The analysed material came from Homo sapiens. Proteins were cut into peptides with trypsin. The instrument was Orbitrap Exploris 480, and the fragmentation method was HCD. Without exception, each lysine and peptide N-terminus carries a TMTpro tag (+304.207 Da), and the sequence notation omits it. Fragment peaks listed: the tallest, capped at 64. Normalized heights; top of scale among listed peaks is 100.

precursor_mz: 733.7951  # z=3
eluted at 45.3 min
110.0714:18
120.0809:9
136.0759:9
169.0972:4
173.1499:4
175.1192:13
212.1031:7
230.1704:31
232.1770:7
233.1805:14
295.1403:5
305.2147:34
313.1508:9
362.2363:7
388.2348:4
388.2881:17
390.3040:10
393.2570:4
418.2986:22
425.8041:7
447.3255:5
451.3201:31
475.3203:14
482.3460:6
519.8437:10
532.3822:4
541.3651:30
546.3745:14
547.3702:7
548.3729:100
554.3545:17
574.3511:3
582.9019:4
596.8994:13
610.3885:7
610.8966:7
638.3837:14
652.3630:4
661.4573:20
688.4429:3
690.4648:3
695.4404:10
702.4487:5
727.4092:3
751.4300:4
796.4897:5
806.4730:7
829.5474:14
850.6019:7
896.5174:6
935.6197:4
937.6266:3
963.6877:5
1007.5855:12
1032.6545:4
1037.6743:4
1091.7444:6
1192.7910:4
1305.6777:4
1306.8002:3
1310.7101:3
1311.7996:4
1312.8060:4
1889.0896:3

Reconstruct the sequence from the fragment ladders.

The 3+ precursor at m/z 733.7951 corresponds to a neutral mass of 2198.363 Da.

y series, C-terminal end first, starting from the mass of water plus a proton (19.018):
y1 451.3201: +432.3023 = K(+304.21)
y2 548.3729: +97.0528 = P
y3 695.4404: +147.0675 = F
y4 796.4897: +101.0493 = T
y6 1007.5855: +211.0958 = a gap consistent with N + P
Difference between MH+ and the last y ion: 1191.79 = a gap of unknown composition

b series, N-terminal end first, starting from the mass of a proton (1.007):
b1 418.2986: +417.2913 = L/I with the terminal +304.21
b2 850.6019: +432.3033 = K(+304.21)
b3 963.6877: +113.0858 = L/I
b4 1091.7444: +128.0567 = Q
b5 1192.7910: +101.0466 = T

Putting the steps together: LKLQT(211.0958 Da)TFPK. This is not a full sequence. Mass does not tell L from I, so L stands for either.

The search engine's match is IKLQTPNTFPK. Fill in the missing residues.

PN accounts for the 211.0958 gap (calc. 211.096).
Total: 2198.361 Da calculated, 2198.363 Da from the precursor.

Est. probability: 99%
Identified fragments: 120.08 immonium F | 295.14 int. TPN-H2O | 305.21 tag ion | 313.15 int. TPN | 390.30 a1 | 418.30 b1 | 425.80 b2++ | 451.32 y1 | 482.35 b3++ | 546.37 b4++ | 548.37 y2 | 596.90 b5++ | 695.44 y3 | 702.45 b7++ | 796.49 y4 | 850.60 b2 | 963.69 b3 | 1007.59 y6 | 1091.74 b4 | 1192.79 b5